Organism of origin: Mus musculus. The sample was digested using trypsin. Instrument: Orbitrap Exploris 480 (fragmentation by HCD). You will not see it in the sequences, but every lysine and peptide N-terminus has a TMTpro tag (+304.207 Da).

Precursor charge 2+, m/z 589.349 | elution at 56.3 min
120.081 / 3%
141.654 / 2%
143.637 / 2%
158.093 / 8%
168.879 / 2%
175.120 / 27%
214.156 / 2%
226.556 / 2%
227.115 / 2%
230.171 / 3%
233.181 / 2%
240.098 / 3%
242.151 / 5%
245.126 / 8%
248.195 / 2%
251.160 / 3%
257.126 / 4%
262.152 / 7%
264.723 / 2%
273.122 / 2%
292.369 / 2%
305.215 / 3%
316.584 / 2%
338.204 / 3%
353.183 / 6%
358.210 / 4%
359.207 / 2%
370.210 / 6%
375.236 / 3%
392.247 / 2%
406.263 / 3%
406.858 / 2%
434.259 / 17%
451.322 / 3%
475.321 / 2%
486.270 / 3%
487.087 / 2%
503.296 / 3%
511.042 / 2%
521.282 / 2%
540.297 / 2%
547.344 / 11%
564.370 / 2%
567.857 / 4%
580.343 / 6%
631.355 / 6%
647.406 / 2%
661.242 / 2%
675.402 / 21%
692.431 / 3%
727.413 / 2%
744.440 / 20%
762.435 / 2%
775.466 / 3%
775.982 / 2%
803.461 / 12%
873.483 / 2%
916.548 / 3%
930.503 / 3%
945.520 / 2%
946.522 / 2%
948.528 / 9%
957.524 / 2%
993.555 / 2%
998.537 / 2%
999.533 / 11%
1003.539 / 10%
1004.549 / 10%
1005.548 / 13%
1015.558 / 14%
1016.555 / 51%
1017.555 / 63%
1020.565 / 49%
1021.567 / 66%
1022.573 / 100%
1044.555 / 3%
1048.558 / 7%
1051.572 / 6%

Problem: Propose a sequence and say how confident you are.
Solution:
- ELQQLSR, probability 0.99

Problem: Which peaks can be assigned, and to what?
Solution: y1-NH3 (158.093) | y1 (175.120) | y2-NH3 (245.126) | y2 (262.152) | intact tag (305.215) | y3-NH3 (358.210) | int LQQ (370.210) | y3 (375.236) | a1 (406.263) | b1 (434.259) | y4-NH3 (486.270) | y4 (503.296) | b2 (547.344) | precursor-H2O++ (580.343) | y5 (631.355) | a3 (647.406) | b3 (675.402) | y6-NH3 (727.413) | y6 (744.440) | a4 (775.466) | b4 (803.461) | b5 (916.548)

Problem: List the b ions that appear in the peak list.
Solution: b1, b2, b3, b4 and b5.